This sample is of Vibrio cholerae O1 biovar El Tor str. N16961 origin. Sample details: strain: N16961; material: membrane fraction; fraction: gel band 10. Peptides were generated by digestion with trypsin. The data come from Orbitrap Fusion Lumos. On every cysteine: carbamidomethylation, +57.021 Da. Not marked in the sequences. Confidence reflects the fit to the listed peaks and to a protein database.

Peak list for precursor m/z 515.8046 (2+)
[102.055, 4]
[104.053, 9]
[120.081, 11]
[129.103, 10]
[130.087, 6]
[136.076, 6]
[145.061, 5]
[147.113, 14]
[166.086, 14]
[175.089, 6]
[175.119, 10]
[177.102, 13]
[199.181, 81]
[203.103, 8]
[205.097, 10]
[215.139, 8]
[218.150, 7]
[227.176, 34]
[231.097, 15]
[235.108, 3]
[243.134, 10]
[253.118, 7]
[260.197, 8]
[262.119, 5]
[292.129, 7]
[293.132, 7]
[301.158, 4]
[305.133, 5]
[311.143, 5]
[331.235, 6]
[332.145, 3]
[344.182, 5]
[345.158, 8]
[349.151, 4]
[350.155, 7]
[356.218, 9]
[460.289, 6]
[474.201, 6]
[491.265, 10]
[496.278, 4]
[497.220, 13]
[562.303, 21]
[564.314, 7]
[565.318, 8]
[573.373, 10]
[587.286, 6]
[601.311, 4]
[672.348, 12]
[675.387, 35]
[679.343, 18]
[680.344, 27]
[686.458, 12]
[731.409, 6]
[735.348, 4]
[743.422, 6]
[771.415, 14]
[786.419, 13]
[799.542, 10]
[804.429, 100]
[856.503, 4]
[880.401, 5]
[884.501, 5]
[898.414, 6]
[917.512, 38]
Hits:
1. ILELACIAK (0.90)
PTMs: only the fixed ones
Chemical formula: C46H83N11O13S
Theoretical neutral mass: 1029.5893 Da
Protein: GGDEF family protein (VC_A0080, Q9KN85)
Position in protein: 419-427
Species: Vibrio cholerae
Measured neutral mass: 1029.595 Da
Assigned peaks: 804.429 = y(7), 199.181 = a(2), 917.512 = y(8), 675.387 = y(6), 227.176 = b(2), 562.303 = y(5), 147.113 = y(1), 786.419 = y(7)-H2O, 491.265 = y(4), 129.103 = y(1)-H2O, 243.134 = LE internal, 356.218 = b(3), 215.139 = LE-CO internal, 345.158 = LAC internal, 218.150 = y(2), 474.201 = ELAC internal, 331.235 = y(3), 130.087 = y(1)-NH3, 102.055 = imm E